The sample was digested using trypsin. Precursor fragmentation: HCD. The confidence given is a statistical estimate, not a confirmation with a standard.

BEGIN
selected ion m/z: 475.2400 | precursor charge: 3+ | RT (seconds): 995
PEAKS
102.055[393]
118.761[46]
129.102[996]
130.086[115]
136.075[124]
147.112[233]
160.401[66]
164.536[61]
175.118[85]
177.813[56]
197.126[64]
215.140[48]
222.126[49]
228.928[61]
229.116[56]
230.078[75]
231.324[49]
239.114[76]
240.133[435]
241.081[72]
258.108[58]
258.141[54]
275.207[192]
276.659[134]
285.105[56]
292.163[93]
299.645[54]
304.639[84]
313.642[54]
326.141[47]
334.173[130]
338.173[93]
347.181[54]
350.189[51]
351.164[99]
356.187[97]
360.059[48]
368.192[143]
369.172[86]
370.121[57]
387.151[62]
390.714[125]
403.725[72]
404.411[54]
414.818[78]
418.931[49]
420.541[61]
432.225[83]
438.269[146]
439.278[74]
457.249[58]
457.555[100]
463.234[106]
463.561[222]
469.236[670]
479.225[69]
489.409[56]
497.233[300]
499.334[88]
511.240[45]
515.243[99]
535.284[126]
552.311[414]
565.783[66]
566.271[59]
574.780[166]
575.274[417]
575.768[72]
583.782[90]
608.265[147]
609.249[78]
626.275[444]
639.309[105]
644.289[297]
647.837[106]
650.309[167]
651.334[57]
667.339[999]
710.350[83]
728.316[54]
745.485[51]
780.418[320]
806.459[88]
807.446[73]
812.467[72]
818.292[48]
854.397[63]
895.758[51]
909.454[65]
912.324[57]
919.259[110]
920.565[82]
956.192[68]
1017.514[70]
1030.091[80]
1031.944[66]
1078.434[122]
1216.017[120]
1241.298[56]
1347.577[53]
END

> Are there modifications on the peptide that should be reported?
No.

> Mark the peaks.
147.11 → y1+
275.21 → y2+
438.27 → y3+
552.31 → y4+
276.66 → y4++
667.34 → y5+
334.17 → y5++
780.42 → y6+
390.71 → y6++
909.45 → y7+
583.78 → y9++
647.84 → y10++
432.23 → y10+++
258.14 → b2+
515.24 → b4+
644.29 → b5+
129.10 → y1-H2O+
130.09 → y1-NH3+
535.28 → y4-NH3+
650.31 → y5-NH3+
511.24 → y8-NH3++
574.78 → y9-H2O++
575.27 → y9-NH3++
240.13 → b2-H2O+
368.19 → b3-H2O+
369.17 → b3-NH3+
497.23 → b4-H2O+
626.28 → b5-H2O+
313.64 → b5-H2O++
102.06 → a1+
469.24 → prec-H2O+++
229.12 → internal-ID
230.08 → internal-DN
258.11 → internal-QE
292.16 → internal-YK
387.15 → internal-QEE
136.08 → imm(Y)

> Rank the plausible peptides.
* EKQEEIDNYKK | 0.99